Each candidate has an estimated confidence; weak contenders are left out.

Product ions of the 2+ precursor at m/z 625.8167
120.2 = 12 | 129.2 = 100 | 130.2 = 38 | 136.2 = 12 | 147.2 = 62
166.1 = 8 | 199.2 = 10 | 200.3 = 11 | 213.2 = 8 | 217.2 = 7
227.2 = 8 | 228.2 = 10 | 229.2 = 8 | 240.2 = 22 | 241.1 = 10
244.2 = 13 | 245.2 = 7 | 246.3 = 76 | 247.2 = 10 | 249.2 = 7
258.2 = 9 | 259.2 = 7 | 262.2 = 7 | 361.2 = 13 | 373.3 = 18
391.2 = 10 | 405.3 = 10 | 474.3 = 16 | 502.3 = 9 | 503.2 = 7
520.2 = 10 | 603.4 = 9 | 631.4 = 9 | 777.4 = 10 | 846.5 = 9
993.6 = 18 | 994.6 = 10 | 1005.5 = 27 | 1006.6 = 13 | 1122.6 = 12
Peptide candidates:
1. KEFNEELDVK	high, 99%
PTMs: none | Formula: C55H87N13O20 | Monoisotopic mass: 1249.6190 Da | Mass error: -0.1 ppm | Share of listed intensity explained: 68% | Cleavages seen: 8 of 9 | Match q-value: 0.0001 | Protein: Protein disulfide-isomerase (LOC551435, A0A7M7SQD3) | Organism: Apis mellifera | Measured neutral mass: 1249.619 Da | Stretches of unproven order: N4-E5
Matched peaks: 120.2 (imm(F)) | 129.2 (y1-H2O) | 147.2 (y1) | 228.2 (y2-H2O) | 240.2 (b2-H2O) | 246.3 (y2) | 258.2 (b2) | 361.2 (y3) | 405.3 (b3) | 474.3 (y4) | 502.3 (b4-NH3) | 603.4 (y5) | 631.4 (b5-NH3) | 777.4 (b6) | 846.5 (y7) | 993.6 (y8) | 994.6 (y8 13C) | 1005.5 (b8) | 1006.6 (b8 13C) | 1122.6 (y9)

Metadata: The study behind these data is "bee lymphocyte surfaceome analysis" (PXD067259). The sample was taken from Apis mellifera. enzyme=trypsin. Fragmentation: HCD; instrument: Orbitrap Exploris 240. Fragment m/z values are accurate only to about 0.5.